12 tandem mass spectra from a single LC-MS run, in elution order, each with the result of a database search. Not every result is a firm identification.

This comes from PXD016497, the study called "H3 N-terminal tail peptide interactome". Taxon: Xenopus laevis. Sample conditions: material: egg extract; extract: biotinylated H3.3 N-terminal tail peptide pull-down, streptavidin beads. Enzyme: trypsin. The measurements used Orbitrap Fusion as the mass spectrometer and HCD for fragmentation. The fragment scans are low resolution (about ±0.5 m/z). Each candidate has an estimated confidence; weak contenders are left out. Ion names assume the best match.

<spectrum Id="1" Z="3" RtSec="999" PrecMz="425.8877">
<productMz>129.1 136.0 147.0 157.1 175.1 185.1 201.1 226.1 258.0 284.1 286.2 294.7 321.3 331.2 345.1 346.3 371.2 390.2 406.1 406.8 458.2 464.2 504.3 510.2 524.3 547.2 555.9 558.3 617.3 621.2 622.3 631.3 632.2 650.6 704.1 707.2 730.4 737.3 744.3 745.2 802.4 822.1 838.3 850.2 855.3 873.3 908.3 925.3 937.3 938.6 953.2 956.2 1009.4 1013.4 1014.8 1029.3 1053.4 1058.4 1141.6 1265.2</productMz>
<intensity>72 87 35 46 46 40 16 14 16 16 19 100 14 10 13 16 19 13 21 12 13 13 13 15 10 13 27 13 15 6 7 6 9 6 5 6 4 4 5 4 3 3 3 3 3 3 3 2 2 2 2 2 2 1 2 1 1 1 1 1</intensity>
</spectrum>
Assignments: none made
Sequences that fit: not identified

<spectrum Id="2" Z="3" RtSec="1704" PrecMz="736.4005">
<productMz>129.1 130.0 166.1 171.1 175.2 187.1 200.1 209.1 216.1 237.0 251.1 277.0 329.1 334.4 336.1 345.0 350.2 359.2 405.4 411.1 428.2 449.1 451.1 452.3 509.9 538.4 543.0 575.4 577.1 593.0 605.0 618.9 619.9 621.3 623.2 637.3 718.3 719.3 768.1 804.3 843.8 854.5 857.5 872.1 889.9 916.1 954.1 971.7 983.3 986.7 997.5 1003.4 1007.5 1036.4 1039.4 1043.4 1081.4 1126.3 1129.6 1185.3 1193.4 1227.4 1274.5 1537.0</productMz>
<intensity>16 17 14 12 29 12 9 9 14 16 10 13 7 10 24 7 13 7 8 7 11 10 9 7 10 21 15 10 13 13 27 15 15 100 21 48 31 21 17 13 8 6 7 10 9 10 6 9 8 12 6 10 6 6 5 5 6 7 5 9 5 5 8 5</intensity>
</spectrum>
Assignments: none made
Sequences that fit: unassigned

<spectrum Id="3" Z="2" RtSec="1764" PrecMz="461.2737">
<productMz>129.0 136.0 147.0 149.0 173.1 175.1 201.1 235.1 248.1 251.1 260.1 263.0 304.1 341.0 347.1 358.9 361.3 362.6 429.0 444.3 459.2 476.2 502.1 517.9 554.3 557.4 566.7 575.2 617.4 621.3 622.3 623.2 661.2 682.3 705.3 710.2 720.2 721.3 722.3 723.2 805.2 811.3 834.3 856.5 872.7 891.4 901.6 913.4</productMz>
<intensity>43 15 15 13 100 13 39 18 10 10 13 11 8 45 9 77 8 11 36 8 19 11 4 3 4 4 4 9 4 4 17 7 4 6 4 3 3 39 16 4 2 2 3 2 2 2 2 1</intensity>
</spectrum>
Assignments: 147.0 y1; 260.1 y2; 459.2 y4; 622.3 y5; 721.3 y6; 361.3 y6++; 201.1 b2; 129.0 y1-H2O; 173.1 a2; 136.0 imm Y; 623.2 y5 M+1; 722.3 y6 M+1
Sequences that fit:
- SIVYAQLK, 0.80

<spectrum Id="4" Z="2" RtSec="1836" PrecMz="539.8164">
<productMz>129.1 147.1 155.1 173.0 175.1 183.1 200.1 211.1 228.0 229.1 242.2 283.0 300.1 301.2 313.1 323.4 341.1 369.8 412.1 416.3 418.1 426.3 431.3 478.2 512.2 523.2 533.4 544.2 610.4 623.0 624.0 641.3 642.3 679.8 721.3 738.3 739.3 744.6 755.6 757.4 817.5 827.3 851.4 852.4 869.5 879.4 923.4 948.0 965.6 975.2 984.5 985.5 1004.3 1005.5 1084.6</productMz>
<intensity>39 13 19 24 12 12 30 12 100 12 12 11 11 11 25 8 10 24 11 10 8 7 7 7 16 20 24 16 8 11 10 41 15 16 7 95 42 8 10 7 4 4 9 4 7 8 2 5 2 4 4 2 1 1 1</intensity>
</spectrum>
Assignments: 147.1 y1; 544.2 y5; 641.3 y6; 738.3 y7; 369.8 y7++; 851.4 y8; 426.3 y8++; 965.6 y9; 228.0 b2; 341.1 b3; 129.1 y1-H2O; 721.3 y7-NH3; 211.1 b2-NH3; 200.1 a2; 313.1 a3; 642.3 y6 M+1; 739.3 y7 M+1; 852.4 y8 M+1
Sequences that fit:
- INIPPPSVNK, 0.95
PTMs: none | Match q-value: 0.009 | Order taken from the database: P6-N9

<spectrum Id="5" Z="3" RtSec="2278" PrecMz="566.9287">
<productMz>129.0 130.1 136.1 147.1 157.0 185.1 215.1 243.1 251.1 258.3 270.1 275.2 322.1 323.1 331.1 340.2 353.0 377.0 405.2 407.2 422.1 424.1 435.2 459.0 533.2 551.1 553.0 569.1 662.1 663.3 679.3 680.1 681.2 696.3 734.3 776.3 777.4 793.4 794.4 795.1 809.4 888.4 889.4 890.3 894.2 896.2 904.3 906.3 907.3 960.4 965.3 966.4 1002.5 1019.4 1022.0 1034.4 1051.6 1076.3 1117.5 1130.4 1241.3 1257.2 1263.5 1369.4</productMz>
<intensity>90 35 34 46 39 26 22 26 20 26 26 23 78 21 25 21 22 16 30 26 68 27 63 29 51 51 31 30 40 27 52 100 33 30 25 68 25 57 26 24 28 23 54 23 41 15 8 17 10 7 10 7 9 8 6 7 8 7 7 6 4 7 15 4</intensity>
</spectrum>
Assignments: none made
Sequences that fit: no confident match

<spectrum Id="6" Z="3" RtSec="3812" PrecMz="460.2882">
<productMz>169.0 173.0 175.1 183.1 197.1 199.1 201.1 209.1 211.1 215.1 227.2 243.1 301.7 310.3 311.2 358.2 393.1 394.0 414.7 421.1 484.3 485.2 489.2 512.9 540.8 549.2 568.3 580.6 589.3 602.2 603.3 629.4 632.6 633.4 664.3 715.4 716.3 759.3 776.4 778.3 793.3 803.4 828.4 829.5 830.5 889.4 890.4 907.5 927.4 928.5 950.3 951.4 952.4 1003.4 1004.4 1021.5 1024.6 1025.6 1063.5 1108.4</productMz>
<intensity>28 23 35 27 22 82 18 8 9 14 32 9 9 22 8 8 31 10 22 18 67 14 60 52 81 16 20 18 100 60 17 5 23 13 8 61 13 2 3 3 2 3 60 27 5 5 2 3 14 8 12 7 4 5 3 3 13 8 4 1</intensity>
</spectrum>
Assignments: none made
Sequences that fit: unidentified

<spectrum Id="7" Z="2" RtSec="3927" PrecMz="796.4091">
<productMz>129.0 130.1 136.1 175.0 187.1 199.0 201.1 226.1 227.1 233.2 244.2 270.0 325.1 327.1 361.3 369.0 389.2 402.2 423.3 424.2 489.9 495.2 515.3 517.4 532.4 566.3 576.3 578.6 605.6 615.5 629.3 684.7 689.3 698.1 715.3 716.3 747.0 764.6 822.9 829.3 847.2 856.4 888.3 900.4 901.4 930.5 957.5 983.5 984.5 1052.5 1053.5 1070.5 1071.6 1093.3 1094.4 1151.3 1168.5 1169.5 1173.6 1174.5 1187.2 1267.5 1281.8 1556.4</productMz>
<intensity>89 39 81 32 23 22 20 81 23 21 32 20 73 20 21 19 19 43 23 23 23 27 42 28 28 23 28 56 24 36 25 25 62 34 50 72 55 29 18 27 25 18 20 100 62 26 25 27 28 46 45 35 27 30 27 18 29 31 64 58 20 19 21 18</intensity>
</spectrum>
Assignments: 175.0 y1; 629.3 y5; 716.3 y6; 829.3 y7; 957.5 y9; 532.4 b4; 1173.6 b11; 270.0 y2-H2O; 515.3 b4-NH3; 689.3 b6-NH3; 1174.5 b11 M+1
Sequences that fit:
- M[+15.9949]DIRCAGLSLPMLR, 0.45
- MDIRCAGLSLPM[+15.9949]LR, 0.25
The peaks do not settle the modification site.

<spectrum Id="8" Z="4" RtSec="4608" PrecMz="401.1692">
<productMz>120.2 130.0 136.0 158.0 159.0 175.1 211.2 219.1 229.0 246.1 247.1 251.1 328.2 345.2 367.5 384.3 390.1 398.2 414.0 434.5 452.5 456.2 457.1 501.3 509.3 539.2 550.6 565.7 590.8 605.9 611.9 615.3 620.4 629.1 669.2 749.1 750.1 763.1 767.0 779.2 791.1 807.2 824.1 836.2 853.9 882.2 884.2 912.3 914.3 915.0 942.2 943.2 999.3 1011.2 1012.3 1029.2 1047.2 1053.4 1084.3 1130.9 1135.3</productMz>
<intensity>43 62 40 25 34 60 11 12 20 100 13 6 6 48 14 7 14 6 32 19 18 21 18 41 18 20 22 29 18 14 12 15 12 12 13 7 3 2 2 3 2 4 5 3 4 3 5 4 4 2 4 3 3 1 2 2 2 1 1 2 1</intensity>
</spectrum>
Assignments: none made
Sequences that fit: no confident match

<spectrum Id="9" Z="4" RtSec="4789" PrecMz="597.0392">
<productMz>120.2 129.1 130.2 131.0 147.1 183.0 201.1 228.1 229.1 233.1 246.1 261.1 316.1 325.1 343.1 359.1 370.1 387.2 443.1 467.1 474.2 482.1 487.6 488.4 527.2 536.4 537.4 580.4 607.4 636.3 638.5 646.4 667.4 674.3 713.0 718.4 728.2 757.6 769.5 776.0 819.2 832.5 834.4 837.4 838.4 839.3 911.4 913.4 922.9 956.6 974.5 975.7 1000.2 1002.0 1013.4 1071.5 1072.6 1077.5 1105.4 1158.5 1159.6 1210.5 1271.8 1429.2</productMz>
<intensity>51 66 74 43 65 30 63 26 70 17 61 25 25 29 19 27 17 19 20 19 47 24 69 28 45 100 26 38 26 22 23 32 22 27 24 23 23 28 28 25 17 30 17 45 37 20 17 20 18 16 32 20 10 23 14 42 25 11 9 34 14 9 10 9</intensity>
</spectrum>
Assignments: none made
Sequences that fit: unknown

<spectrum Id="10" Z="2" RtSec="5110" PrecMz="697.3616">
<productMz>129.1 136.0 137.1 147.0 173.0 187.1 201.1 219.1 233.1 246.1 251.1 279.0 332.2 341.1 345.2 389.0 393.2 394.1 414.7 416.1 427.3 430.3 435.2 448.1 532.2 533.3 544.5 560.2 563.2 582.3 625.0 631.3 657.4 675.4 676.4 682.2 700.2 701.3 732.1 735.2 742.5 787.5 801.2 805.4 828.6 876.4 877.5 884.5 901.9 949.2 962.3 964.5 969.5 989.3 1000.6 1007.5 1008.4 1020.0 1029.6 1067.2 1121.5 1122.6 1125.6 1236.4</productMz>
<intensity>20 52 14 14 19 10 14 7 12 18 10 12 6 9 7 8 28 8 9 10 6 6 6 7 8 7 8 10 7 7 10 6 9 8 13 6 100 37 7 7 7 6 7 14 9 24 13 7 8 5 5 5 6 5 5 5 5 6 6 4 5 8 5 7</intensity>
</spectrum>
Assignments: none made
Sequences that fit: none found

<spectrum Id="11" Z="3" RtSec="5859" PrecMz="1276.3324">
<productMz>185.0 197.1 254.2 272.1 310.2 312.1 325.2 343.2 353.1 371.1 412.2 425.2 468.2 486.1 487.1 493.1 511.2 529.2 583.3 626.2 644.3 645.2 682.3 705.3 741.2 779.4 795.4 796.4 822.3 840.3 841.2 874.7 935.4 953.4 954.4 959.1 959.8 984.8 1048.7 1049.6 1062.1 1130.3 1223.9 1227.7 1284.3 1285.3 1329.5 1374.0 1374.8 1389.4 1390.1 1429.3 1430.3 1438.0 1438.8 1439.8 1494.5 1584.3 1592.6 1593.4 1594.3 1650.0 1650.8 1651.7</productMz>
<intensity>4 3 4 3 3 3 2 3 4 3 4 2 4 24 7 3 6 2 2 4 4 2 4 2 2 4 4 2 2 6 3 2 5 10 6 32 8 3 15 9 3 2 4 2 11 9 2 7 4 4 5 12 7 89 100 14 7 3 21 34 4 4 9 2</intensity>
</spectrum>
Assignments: 705.3 y7; 353.1 y7++; 874.7 y15++; 1048.7 y19++; 1284.3 y23++; 1389.4 y25++; 1438.0 y26++; 959.1 y26+++; 1494.5 y27++; 1592.6 y29++; 1650.0 y30++; 343.2 b4; 529.2 b6; 644.3 b7; 741.2 b8; 840.3 b9; 953.4 b10; 412.2 b5-H2O; 511.2 b6-H2O; 626.2 b7-H2O; 822.3 b9-H2O; 935.4 b10-H2O; 645.2 b7 M+1; 841.2 b9 M+1
Sequences that fit:
- ASPSSVDPVIPPIPMNEPPPGFRDILLREGPEGFAK, 0.90
PTMs: none | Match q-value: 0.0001 | Organism: Xenopus laevis | Order taken from the database: A1-S4, S5-V6, P12-I13, P14-E17, P18-G21, F22-E29, G30-K36

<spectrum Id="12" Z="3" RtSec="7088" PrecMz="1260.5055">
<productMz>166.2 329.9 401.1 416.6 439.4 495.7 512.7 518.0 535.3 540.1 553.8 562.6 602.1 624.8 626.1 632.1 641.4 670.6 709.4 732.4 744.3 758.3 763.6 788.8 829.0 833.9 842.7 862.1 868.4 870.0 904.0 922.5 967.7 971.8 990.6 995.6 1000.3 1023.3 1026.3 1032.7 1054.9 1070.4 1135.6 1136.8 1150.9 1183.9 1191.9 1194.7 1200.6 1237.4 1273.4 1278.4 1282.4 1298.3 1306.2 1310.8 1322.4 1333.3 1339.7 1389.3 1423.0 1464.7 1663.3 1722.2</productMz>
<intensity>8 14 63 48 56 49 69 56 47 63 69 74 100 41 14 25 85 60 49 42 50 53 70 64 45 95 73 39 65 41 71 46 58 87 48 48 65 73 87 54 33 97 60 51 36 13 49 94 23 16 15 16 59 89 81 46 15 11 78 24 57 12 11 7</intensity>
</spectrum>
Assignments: none made
Sequences that fit: unidentified